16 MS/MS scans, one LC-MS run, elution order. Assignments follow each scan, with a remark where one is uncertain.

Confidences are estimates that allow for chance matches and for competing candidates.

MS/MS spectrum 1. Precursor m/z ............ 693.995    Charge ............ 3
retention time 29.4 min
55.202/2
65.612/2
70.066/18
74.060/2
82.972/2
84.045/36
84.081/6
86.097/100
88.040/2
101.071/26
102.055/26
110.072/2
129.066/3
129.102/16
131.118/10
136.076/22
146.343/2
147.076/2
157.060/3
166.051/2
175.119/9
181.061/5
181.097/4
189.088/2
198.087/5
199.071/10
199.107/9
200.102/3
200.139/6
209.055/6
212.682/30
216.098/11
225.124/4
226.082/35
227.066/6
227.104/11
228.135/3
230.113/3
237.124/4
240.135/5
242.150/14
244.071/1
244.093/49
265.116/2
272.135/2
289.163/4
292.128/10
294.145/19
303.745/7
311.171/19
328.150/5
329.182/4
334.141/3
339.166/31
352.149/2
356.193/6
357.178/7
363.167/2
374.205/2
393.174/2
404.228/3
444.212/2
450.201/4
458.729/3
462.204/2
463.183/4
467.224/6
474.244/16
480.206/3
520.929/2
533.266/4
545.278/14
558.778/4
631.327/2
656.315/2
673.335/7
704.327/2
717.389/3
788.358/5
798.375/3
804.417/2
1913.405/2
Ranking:
* ENLQSTYQAEKDQAGQNR	99%
Protein: DUF2130 domain-containing protein (FTRO_0020900, A0A3F3HE62)
Interpreted peaks: imm. L/I = 86.097; b(2) = 244.093; imm. E-H2O = 84.045; b(2)-H2O = 226.082; b(3)-H2O = 339.166; imm. Q = 101.071; a(1) = 102.055; imm. Y = 136.076; y(4) = 474.244; LQ internal = 242.150; y(5) = 545.278; a(2) = 216.098; YQ internal = 292.128; y(1) = 175.119; y(6) = 673.335; b(3) = 357.178; NLQ internal = 356.193; imm. K-NH3 = 84.081; NL-CO internal = 200.139; b(2)-NH3 = 227.066; b(4)-H2O = 467.224; y(7) = 788.358; y(10)++ = 558.778; y(2) = 289.163; a(3) = 329.182; TY-CO internal = 237.124; AG internal = 129.066; STY-H2O internal = 334.141; y(14)++ = 798.375; QA internal = 200.102; NL internal = 228.135; y(8)++ = 458.729; AEKD internal = 444.212; y(2)-NH3 = 272.135; YQA internal = 363.167; y(6)-NH3 = 656.315; imm. T = 74.060; imm. D = 88.040; b(12)++ = 704.327; TYQ internal = 393.174; ST internal = 189.088; TY internal = 265.116; STY internal = 352.149

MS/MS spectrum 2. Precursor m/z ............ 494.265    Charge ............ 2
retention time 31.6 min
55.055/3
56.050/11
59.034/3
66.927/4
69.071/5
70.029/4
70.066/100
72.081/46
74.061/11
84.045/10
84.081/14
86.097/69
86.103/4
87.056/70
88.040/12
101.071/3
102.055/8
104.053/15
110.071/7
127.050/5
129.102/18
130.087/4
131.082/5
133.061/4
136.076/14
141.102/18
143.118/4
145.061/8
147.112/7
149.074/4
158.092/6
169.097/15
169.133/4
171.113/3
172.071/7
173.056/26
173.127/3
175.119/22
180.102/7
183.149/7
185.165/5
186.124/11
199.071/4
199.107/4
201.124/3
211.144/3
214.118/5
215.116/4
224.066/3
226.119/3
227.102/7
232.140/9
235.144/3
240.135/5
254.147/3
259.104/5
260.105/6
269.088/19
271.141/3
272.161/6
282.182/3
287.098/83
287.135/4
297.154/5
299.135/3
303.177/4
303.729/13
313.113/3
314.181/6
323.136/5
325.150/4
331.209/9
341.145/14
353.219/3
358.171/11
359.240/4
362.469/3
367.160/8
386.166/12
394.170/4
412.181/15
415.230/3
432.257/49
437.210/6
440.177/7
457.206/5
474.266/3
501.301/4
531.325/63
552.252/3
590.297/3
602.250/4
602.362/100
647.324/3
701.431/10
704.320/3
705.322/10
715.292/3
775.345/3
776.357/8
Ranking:
* DGNVAVTVGR	99%
Protein: Large ribosomal subunit protein uL1 (rplA, A0A3F3H4S8)
Interpreted peaks: y(6) = 602.362; b(3) = 287.098; imm. N = 87.056; y(5) = 531.325; y(4) = 432.257; imm. V = 72.081; b(2) = 173.056; y(1) = 175.119; b(3)-H2O = 269.088; a(1) = 88.040; b(4) = 386.166; a(4) = 358.171; NV-CO internal = 186.124; imm. T = 74.061; y(7) = 701.431; y(3) = 331.209; y(2) = 232.140; a(2) = 145.061; GN internal = 172.071; b(5)-NH3 = 440.177; y(1)-NH3 = 158.092; y(3)-NH3 = 314.181; AVT internal = 272.161; NV internal = 214.118; b(5) = 457.206; a(3) = 259.104; y(2)-NH3 = 215.116; VA-CO internal = 143.118; VA internal = 171.113; VT-CO internal = 173.127; GNV internal = 271.141; VT internal = 201.124; y(4)-NH3 = 415.230

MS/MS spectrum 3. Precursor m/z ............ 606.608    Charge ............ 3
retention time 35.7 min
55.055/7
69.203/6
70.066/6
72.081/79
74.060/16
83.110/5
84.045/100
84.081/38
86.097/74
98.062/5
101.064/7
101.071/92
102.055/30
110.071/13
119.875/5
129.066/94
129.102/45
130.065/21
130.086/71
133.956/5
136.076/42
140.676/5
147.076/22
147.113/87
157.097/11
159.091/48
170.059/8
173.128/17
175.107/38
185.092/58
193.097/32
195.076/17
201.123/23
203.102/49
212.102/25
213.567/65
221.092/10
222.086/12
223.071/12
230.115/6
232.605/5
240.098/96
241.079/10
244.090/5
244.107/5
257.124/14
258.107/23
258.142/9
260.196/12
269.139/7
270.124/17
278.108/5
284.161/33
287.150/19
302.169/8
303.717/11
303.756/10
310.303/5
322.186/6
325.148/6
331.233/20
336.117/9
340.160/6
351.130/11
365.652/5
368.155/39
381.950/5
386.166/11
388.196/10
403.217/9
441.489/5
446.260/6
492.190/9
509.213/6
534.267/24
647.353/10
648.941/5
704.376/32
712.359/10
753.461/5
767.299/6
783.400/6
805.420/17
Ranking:
* EQQWGYDQAHEDAIK	99%
Interpreted peaks: imm. E-H2O = 84.045; b(2)-H2O = 240.098; imm. Q = 101.071; y(1) = 147.113; imm. L/I = 86.097; y(1)-NH3 = 130.086; imm. W = 159.091; y(1)-H2O = 129.102; imm. Y = 136.076; b(3)-H2O = 368.155; imm. K-NH3 = 84.081; a(1) = 102.055; b(2) = 258.107; y(3) = 331.233; y(1)++ = 74.060; imm. H = 110.071; y(2) = 260.196; b(3) = 386.166; b(2)-NH3 = 241.079; y(6) = 712.359; GYD internal = 336.117; y(7) = 783.400; y(4) = 446.260; a(2) = 230.115

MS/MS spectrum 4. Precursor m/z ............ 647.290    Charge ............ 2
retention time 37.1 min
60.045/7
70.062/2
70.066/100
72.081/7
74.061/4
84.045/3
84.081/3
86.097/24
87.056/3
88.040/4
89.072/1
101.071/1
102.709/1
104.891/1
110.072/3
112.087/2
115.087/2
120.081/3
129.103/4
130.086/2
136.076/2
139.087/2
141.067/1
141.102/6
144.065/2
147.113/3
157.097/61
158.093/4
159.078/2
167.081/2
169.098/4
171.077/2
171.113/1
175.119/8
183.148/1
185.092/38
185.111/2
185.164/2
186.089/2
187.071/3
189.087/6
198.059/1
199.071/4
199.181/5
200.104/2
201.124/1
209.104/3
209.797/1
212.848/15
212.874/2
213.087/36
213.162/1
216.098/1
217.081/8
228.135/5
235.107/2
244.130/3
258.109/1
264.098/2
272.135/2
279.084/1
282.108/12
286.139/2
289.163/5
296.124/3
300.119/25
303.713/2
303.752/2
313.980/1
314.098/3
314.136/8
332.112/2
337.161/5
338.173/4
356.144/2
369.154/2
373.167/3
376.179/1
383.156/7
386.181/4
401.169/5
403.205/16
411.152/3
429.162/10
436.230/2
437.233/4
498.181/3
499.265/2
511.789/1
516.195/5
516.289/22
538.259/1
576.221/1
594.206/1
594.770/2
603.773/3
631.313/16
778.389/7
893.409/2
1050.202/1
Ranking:
* SPDTDFDINNR	99%
Protein: Abortive phage infection protein C-terminal domain-containing protein (R53137_KAKDMLNK_01140, A0ABM9MXQ5)
Interpreted peaks: imm. P = 70.066; a(2) = 157.097; b(2) = 185.092; PD internal = 213.087; b(3) = 300.119; imm. L/I = 86.097; y(4) = 516.289; y(3) = 403.205; y(5) = 631.313; b(3)-H2O = 282.108; PDTD internal = 429.162; PDT internal = 314.136; y(1) = 175.119; DT internal = 217.081; a(1) = 60.045; b(4)-H2O = 383.156; y(6) = 778.389; DT-CO internal = 189.087; b(4) = 401.169; y(2) = 289.163; IN internal = 228.135; b(5) = 516.195; DT-H2O internal = 199.071; imm. D = 88.040; y(1)-NH3 = 158.093; imm. T = 74.061; y(3)-NH3 = 386.181; y(10)++ = 603.773; DTD-H2O internal = 314.098; imm. F = 120.081; PDT-H2O internal = 296.124; b(5)-H2O = 498.181; imm. N = 87.056; y(7) = 893.409; imm. R-NH3 = 112.087; b(2)-H2O = 167.081; y(2)-NH3 = 272.135; y(10)-H2O++ = 594.770; DTD internal = 332.112; y(4)-NH3 = 499.265

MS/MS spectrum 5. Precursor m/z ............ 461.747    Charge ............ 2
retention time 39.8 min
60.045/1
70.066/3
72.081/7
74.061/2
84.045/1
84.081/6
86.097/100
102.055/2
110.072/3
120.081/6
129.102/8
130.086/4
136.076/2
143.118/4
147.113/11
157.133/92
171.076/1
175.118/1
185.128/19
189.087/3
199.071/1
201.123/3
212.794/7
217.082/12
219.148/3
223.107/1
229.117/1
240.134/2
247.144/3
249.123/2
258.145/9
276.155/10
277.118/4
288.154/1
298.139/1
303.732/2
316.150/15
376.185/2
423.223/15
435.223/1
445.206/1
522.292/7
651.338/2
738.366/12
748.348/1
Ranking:
* ALSEVFEK	99%
Protein: UDP-glucose 4-epimerase (FTRO_0070890, A0A3F3H110)
Interpreted peaks: imm. L/I = 86.097; a(2) = 157.133; b(2) = 185.128; y(3) = 423.223; SEV internal = 316.150; y(6) = 738.366; SE internal = 217.082; y(1) = 147.113; y(2) = 276.155; y(2)-H2O = 258.145; y(1)-H2O = 129.102; y(4) = 522.292; imm. V = 72.081; imm. K-NH3 = 84.081; imm. F = 120.081; y(1)-NH3 = 130.086; FE internal = 277.118; SE-CO internal = 189.087; VF internal = 247.144; LS internal = 201.123; VF-CO internal = 219.148; EVF internal = 376.185; y(5) = 651.338; FE-CO internal = 249.123; imm. E = 102.055; imm. S = 60.045; SEV-H2O internal = 298.139; EV internal = 229.117; SE-H2O internal = 199.071; imm. E-H2O = 84.045

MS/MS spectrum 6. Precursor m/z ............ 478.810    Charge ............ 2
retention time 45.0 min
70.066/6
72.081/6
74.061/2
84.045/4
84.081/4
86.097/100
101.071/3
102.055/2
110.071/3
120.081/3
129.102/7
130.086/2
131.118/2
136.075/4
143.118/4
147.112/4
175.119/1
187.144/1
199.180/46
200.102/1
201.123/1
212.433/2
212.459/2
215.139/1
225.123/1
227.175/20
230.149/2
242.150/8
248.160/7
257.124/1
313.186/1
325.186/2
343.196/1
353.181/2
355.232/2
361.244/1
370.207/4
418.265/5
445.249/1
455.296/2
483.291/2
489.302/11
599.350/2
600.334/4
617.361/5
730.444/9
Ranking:
* LLLQAGITK	99%
Interpreted peaks: imm. L/I = 86.097; a(2) = 199.180; b(2) = 227.175; y(5) = 489.302; y(7) = 730.444; LQ internal = 242.150; y(2) = 248.160; y(1)-H2O = 129.102; y(6) = 617.361; y(4) = 418.265; imm. K-NH3 = 84.081; y(6)-NH3 = 600.334; y(1) = 147.112; LQAG internal = 370.207; imm. Q-NH3 = 84.045; imm. Q = 101.071; y(1)-NH3 = 130.086; LLQ internal = 355.232; imm. T = 74.061; y(6)-H2O = 599.350; y(2)-H2O = 230.149; QAG internal = 257.124; y(3) = 361.244; IT-CO internal = 187.144; IT internal = 215.139; y(4)-NH3++ = 201.123; QA internal = 200.102; AGIT internal = 343.196; LQA internal = 313.186

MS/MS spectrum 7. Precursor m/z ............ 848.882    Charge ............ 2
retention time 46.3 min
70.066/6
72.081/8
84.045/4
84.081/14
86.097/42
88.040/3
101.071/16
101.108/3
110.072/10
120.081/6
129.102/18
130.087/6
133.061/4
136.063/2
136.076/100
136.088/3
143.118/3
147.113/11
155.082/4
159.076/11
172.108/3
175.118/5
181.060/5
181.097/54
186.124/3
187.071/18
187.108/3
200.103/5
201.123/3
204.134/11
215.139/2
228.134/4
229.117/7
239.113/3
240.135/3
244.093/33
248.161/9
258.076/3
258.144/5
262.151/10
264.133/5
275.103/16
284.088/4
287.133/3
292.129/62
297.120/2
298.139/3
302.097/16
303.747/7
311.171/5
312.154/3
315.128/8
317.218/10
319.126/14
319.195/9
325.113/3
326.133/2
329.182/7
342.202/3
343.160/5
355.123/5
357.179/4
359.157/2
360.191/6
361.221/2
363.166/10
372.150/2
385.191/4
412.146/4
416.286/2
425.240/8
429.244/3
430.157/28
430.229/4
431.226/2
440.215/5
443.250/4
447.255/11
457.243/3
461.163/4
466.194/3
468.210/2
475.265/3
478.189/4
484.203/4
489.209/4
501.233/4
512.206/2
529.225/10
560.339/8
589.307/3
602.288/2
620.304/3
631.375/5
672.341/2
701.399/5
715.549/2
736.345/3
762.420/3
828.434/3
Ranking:
* DADQVFEGVM(ox)NNVSR	99%
Protein: UvrABC system protein A (uvrA, A0ABN9YX64)
Interpreted peaks: b(4) = 430.157; b(2) = 187.071; b(3) = 302.097; imm. Q = 101.071; a(2) = 159.076; b(5) = 529.225; y(2) = 262.151; imm. V = 72.081; imm. F = 120.081; y(1) = 175.118; imm. E-H2O = 84.045; a(5) = 501.233; b(4)-H2O = 412.146; b(3)-H2O = 284.088; y(4) = 475.265; y(5) = 589.307; a(1) = 88.040; y(6) = 736.345; y(8)-CH4SO = 828.434; b(5)-NH3 = 512.206; y(3) = 361.221; y(6)-CH4SO = 672.341
Probable co-eluting peptide: YQADGISAQMALQATK, charge 2, m/z 848.42; its peaks: y(1) = 147.113; y(2) = 248.161; b(2) = 292.129; y(3) = 319.195; b(3) = 363.166; y(4) = 447.255; y(5) = 560.339; y(6) = 631.375; y(7) = 762.420

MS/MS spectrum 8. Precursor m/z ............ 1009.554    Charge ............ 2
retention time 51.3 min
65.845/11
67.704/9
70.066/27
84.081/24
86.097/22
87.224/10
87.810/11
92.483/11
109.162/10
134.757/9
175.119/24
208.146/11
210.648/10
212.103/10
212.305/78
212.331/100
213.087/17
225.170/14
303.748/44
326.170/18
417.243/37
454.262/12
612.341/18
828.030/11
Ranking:
* KPDLSAHLVGLQVAGDLER	60%
Interpreted peaks: y(3) = 417.243; imm. P = 70.066; imm. K-NH3 = 84.081; y(1) = 175.119; imm. L/I = 86.097; b(6) = 612.341; PDL internal = 326.170; b(4) = 454.262; b(2)-H2O = 208.146

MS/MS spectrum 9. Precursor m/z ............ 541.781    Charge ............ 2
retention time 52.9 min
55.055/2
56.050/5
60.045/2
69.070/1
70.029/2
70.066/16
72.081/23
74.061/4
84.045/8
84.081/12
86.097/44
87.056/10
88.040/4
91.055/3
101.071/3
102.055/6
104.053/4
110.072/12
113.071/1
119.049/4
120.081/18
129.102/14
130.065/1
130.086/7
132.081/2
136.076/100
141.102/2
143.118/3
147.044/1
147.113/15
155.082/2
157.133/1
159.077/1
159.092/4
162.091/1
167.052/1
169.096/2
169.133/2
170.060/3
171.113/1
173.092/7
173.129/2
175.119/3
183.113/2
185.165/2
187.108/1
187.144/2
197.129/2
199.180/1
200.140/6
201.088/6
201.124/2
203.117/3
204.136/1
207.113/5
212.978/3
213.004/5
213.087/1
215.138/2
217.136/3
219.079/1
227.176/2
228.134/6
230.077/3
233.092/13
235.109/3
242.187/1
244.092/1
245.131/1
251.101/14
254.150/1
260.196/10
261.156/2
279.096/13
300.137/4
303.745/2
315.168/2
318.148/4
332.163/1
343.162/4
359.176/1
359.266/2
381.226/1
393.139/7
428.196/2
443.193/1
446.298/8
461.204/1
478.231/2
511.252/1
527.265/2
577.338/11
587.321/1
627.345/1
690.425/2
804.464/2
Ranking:
* YDNIMSVLK	99%
Protein: Arabinogalactan endo-beta-1,4-galactanase (R53137_KAKDMLNK_00482, A0ABN9YN89)
Interpreted peaks: imm. Y = 136.076; imm. L/I = 86.097; imm. V = 72.081; y(1) = 147.113; a(2) = 251.101; y(1)-H2O = 129.102; b(2) = 279.096; imm. K-NH3 = 84.081; y(5) = 577.338; y(2) = 260.196; imm. N = 87.056; y(4) = 446.298; y(1)-NH3 = 130.086; b(3) = 393.139; NI-CO internal = 200.140; NI internal = 228.134; imm. D = 88.040; MSV-H2O internal = 300.137; MSV internal = 318.148; DNI internal = 343.162; imm. M = 104.053; IM-CO internal = 217.136; DN internal = 230.077; y(3) = 359.266; y(7) = 804.464; imm. S = 60.045; y(6) = 690.425; y(4)-NH3++ = 215.138; SV-H2O internal = 169.096; y(2)-H2O = 242.187; SV internal = 187.108; NIM internal = 359.176; IM internal = 245.131; MS internal = 219.079; IMS internal = 332.163

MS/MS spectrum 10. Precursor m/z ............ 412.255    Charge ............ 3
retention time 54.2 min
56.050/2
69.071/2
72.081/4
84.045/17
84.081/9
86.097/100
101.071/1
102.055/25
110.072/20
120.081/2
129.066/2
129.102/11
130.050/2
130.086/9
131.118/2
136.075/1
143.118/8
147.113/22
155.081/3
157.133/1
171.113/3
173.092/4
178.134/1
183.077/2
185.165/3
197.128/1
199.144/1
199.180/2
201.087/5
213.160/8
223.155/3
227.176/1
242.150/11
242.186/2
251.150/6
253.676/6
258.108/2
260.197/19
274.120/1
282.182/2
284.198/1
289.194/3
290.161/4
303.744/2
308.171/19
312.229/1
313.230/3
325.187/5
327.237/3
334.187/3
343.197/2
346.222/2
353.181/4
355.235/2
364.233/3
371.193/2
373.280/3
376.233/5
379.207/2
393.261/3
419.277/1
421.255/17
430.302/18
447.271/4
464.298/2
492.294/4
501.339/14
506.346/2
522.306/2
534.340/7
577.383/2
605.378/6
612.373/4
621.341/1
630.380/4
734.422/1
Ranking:
* GIHLLAEAGLIK	99%
Protein: Lipoprotein (FTRO_0060640, A0A3F3HAB5)
Interpreted peaks: imm. L/I = 86.097; imm. E = 102.055; y(1) = 147.113; imm. H = 110.072; b(3) = 308.171; y(2) = 260.197; y(4) = 430.302; imm. E-H2O = 84.045; b(4) = 421.255; y(5) = 501.339; AGL internal = 242.150; y(1)-H2O = 129.102; y(1)-NH3 = 130.086; imm. K-NH3 = 84.081; a(2) = 143.118; b(5) = 534.340; b(6) = 605.378; IH internal = 251.150; AE internal = 201.087; AE-CO internal = 173.092; y(6) = 630.380; b(3)-H2O = 290.161; y(6)-H2O = 612.373; y(3) = 373.280; a(4) = 393.261; IH-CO internal = 223.155; b(2) = 171.113; IHL internal = 364.233; EAGL internal = 371.193; a(6) = 577.383; AE-H2O internal = 183.077; y(2)-H2O = 242.186; LL-CO internal = 199.180; a(5) = 506.346; AG internal = 129.066; EAG internal = 258.108; y(9)++ = 464.298; AGLI internal = 355.235; LL internal = 227.176; GLI internal = 284.198; AG-CO internal = 101.071; b(7) = 734.422

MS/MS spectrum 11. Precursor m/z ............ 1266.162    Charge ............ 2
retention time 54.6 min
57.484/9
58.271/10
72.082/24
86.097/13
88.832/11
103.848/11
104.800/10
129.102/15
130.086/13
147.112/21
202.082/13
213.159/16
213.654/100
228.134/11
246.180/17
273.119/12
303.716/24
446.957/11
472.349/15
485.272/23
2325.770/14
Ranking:
* VLNSAVANAENNFSLDREDLIVK	60%
Interpreted peaks: imm. V = 72.082; b(5) = 485.272; y(1) = 147.112; y(2) = 246.180; b(2) = 213.159; y(4) = 472.349; y(1)-H2O = 129.102; y(1)-NH3 = 130.086; imm. L/I = 86.097; NSA internal = 273.119

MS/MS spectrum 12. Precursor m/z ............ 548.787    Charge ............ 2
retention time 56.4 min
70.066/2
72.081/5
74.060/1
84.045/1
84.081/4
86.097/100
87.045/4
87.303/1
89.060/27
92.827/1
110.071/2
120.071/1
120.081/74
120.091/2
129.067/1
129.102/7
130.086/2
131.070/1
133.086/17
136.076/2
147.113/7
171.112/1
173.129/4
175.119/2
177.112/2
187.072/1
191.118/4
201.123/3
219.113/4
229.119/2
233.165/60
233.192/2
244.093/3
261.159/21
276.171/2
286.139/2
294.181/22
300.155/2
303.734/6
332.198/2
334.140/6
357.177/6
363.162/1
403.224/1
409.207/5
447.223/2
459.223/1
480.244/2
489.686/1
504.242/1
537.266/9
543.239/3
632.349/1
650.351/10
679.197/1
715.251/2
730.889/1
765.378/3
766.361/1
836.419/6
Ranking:
* LFADLGADFK	99%
Protein: Phosphoglucosamine mutase (glmM, A0A3F3H258)
Interpreted peaks: imm. L/I = 86.097; imm. F = 120.081; a(2) = 233.165; y(2) = 294.181; b(2) = 261.159; y(6) = 650.351; y(5) = 537.266; y(1) = 147.113; y(1)-H2O = 129.102; FAD internal = 334.140; y(8) = 836.419; ADLG internal = 357.177; y(3) = 409.207; FA-CO internal = 191.118; imm. K-NH3 = 84.081; FA internal = 219.113; y(7) = 765.378; GAD internal = 244.093; DL-CO internal = 201.123; ADL internal = 300.155; y(2)-H2O = 276.171; y(4) = 480.244; b(4) = 447.223; y(1)-NH3 = 130.086; DL internal = 229.119; b(3) = 332.198; DLG internal = 286.139; AD internal = 187.072; LG internal = 171.112; GA internal = 129.067

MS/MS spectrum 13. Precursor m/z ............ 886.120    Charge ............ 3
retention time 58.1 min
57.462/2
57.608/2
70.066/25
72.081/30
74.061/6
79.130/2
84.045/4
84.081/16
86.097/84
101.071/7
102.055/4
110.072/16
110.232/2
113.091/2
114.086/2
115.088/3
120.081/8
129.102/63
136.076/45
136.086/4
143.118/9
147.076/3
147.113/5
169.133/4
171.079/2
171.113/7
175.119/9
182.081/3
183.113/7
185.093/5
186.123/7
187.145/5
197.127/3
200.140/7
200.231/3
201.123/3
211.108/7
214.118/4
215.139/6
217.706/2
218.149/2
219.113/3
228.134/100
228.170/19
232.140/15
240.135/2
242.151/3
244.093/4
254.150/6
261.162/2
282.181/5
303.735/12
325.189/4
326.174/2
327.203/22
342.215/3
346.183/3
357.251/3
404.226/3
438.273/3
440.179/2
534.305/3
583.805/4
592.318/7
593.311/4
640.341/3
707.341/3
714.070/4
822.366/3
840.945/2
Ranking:
* LNVKPLM(ox)SHELTLDQVDDFVNGR	90%
Protein: Threonine dehydrogenase or Mannitol dehydrogenase (Mdh) (FTRO_0013510, A0A3F3GZ18)
Interpreted peaks: b(2) = 228.134; imm. L/I = 86.097; imm. V = 72.081; imm. P = 70.066; b(3) = 327.203; VK internal = 228.170; imm. H = 110.072; imm. K-NH3 = 84.081; y(2) = 232.140; y(1) = 175.119; imm. F = 120.081; b(2)-NH3 = 211.108; imm. Q = 101.071; a(2) = 200.140; y(5) = 592.318; NV-CO internal = 186.123; imm. T = 74.061; LT internal = 215.139; LT-CO internal = 187.145; DQ internal = 244.093; imm. E-H2O = 84.045; imm. E = 102.055; NV internal = 214.118; y(3) = 346.183; y(7) = 822.366; y(6) = 707.341; LT-H2O internal = 197.127; NVK internal = 342.215; b(4)-NH3 = 438.273

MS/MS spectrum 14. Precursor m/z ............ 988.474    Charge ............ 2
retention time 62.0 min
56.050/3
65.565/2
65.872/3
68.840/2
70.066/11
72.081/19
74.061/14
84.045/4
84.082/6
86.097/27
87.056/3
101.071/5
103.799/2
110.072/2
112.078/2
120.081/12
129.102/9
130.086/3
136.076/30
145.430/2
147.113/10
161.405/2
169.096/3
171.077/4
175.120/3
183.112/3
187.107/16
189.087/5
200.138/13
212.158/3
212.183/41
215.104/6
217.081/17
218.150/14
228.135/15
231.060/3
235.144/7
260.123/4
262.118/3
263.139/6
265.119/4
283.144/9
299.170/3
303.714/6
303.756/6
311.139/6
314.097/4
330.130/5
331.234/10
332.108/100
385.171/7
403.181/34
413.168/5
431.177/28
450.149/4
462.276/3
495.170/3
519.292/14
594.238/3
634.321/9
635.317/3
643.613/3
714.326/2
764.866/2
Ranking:
* TDDVYFNSTSLVDGMIAK	99%
Protein: DUF3290 domain-containing protein (FTRO_0040540, A0A3F3H128)
Interpreted peaks: b(3) = 332.108; a(4) = 403.181; imm. Y = 136.076; b(4) = 431.177; imm. L/I = 86.097; imm. V = 72.081; b(2) = 217.081; DV-CO internal = 187.107; a(1) = 74.061; y(5) = 519.292; y(2) = 218.150; y(2)-H2O = 200.138; imm. F = 120.081; y(3) = 331.234; y(1) = 147.113; y(1)-H2O = 129.102; YF-CO internal = 283.144; y(6) = 634.321; VY-CO internal = 235.144; imm. K-NH3 = 84.082; VY internal = 263.139; DV internal = 215.104; YF internal = 311.139; b(4)-H2O = 413.168; a(2) = 189.087; DDV internal = 330.130; b(3)-H2O = 314.097; y(1)-NH3 = 130.086; FN internal = 262.118; imm. N = 87.056; y(4) = 462.276; DD internal = 231.060; b(5) = 594.238; y(14)-NH3++ = 764.866

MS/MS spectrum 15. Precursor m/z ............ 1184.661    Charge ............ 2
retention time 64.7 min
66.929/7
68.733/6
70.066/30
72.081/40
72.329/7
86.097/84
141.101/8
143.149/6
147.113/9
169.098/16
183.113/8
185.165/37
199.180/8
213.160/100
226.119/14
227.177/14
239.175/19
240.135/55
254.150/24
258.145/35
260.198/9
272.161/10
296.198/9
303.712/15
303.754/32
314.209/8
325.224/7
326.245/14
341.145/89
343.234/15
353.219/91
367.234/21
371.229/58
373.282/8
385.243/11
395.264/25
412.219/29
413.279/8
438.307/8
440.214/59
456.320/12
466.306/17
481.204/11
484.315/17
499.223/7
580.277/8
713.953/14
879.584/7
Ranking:
* VLISAPAGDVPTVVYGVNQDILK	90%
Protein: Glyceraldehyde-3-phosphate dehydrogenase (gapA1, A0A3F3H9C5)
Interpreted peaks: b(2) = 213.160; PAGD internal = 341.145; imm. L/I = 86.097; PAGDV internal = 440.214; APA internal = 240.135; imm. V = 72.081; a(2) = 185.165; imm. P = 70.066; b(4)-H2O = 395.264; ISA-H2O internal = 254.150; b(5) = 484.315; b(5)-H2O = 466.306; PAG internal = 226.119; b(3) = 326.245; a(5) = 456.320; LISA internal = 385.243; ISA internal = 272.161; y(2) = 260.198; y(1) = 147.113; LIS-H2O internal = 296.198; y(3) = 373.282; b(4) = 413.279; LIS internal = 314.209

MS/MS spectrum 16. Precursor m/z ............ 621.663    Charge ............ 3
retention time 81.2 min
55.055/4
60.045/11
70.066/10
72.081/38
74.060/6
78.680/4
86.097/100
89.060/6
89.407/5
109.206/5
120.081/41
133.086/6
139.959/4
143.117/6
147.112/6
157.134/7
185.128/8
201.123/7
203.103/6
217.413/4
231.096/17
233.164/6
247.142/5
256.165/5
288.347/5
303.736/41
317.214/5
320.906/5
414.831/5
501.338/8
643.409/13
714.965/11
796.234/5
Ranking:
* TEIEEVFSGDIAAAIGLK	90%
Protein: Elongation factor G (fusA, A0A3F3HA15)
Interpreted peaks: imm. L/I = 86.097; imm. F = 120.081; imm. V = 72.081; b(2) = 231.096; y(7) = 643.409; imm. S = 60.045; IA internal = 185.128; y(5) = 501.338; IA-CO internal = 157.134; y(1)++ = 74.060; a(2) = 203.103; y(1) = 147.112; y(3) = 317.214; IAA internal = 256.165; VF internal = 247.142

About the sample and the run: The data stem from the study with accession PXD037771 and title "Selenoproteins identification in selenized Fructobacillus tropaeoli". Sample origin: Fructobacillus tropaeoli. Recorded for this sample: strain: CRL 2034; material: cell-free extract; medium: MRSf; time: 24 h growth; extract: size-exclusion chromatography selenium peak fraction, trypsin digest. The sample was digested using trypsin. Fragmentation by HCD; spectra measured on Q Exactive HF.